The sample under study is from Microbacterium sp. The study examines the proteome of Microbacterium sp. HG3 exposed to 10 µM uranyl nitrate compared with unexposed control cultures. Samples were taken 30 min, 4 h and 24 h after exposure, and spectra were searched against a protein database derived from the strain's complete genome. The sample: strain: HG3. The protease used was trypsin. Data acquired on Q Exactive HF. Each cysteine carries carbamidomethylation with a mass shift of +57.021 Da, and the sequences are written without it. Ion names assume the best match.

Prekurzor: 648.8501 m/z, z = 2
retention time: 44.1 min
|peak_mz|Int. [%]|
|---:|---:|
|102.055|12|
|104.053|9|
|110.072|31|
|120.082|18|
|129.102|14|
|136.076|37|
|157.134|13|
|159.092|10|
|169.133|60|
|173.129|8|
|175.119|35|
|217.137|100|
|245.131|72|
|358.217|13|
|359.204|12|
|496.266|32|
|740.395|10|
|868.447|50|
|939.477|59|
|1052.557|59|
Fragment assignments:
175.119: y_1 +R
359.204: y_3 +SP
496.266: y_4 +H
740.395: y_6 +MI
868.447: y_8 +GA
939.477: y_9 +A
1052.557: y_10 +L
245.131: b_2 +IM
358.217: b_3 +L
217.137: a_2
104.053: M immonium
110.072: H immonium
Best hit: IMLAGAMIHSPR
Probability: 99%
Next best: none close
PTMs: none; Chemical formula: C56H97N17O14S2; Calculated monoisotopic mass: 1295.6842 Da; Precursor error: +1.1 ppm; Neutral mass: 1295.686 Da